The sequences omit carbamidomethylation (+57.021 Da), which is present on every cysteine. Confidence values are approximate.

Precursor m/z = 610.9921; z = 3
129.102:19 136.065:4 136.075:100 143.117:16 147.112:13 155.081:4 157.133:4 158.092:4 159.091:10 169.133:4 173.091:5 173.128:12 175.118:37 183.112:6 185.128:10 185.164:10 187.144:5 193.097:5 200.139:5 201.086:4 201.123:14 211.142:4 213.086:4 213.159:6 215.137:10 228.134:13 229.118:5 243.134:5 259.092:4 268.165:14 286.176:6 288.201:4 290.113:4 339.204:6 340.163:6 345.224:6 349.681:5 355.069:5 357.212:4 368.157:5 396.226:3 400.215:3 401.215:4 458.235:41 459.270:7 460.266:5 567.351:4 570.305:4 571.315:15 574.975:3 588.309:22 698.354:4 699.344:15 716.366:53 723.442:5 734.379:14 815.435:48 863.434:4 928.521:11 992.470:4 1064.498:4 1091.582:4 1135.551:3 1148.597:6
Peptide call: GLQTLALAAEEYLGPER - secure
Monoisotopic mass: 1829.9523 Da
Bonds covered: 8 of 16
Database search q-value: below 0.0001
Protein: Protoporphyrinogen oxidase (PPO, B7GDU9)
Position in protein: 285-301
Taxon: Phaeodactylum tricornutum
Neutral mass: 1829.954 Da
Residues the ladder does not order: G1-T4, L5-A9, P15-E16
Assigned peaks: Y immonium at 136.075, a2+ at 143.117, int. GP at 155.081, int. LA-CO at 157.133, y1-NH3+ at 158.092, int. AE-CO at 173.091, y1+ at 175.118, int. LA at 185.128, int. TL-CO at 187.144, int. AE at 201.086, int. TL at 215.137, int. EE at 259.092, int. LGP at 268.165, int. TLA at 286.176, b4+ at 400.215, y3+ at 401.215, y4+ at 458.235, y5+ at 571.315, y13++ at 716.366, y6+ at 734.379, y7+ at 863.434, y8+ at 992.470

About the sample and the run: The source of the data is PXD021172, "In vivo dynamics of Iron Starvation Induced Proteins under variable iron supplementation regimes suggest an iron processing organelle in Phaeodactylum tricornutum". Species sampled: Phaeodactylum tricornutum. Recorded for this sample: material: cells. Proteins were digested with trypsin. Data were collected on Q Exactive Plus.